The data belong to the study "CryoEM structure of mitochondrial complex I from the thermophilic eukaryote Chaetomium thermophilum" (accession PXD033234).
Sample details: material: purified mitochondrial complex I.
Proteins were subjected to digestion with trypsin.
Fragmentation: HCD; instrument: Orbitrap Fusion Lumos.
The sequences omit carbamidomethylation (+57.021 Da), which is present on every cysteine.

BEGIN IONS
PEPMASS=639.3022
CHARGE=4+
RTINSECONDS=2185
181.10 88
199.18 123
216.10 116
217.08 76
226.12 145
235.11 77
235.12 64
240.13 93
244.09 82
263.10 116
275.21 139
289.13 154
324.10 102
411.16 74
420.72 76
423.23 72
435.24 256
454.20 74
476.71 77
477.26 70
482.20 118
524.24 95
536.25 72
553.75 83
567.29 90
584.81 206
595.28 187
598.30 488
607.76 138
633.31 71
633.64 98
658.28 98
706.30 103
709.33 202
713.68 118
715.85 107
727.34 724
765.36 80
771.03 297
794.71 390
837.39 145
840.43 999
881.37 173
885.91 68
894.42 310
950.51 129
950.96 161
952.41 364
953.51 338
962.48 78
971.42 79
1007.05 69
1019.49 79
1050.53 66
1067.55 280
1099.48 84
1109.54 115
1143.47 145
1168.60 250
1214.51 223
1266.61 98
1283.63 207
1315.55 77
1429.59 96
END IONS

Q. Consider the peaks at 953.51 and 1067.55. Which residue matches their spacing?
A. Gap 114.04: asparagine (N), residue mass 114.04.

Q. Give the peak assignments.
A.
y2 +KK 275.21
y3 +C 435.24
y4 +Y 598.30
y5 +E 727.34
y6 +L 840.43
y6++ 420.72
y7 +L 953.51
y7++ 477.26
y8 +N 1067.55
y9 +T 1168.60
y9++ 584.81
y10 +D 1283.63
y11++ +F 715.85
y15++ 894.42
y16++ +L 950.96
y17++ +H 1019.49
y18+++ +T 713.68
y20+++ +GD 771.03
y21+++ +A 794.71
y5-H2O 709.33
y8-NH3 1050.53
y10-NH3 1266.61
y15-NH3++ 885.91
b3-H2O 226.12
b12-H2O++ 553.75
internal TN 216.10
internal DT 217.08
internal DF-CO 235.11
internal QD 244.09
internal DF 263.10
internal CK 289.13
internal YC 324.10
internal GDTH 411.16

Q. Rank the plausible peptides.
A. ATAGDTHLGGQDFDTNLLEYCKK
Probability: 0.99

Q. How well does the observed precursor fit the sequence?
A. With a calculated m/z of 639.3024, the error comes to -0.3 ppm.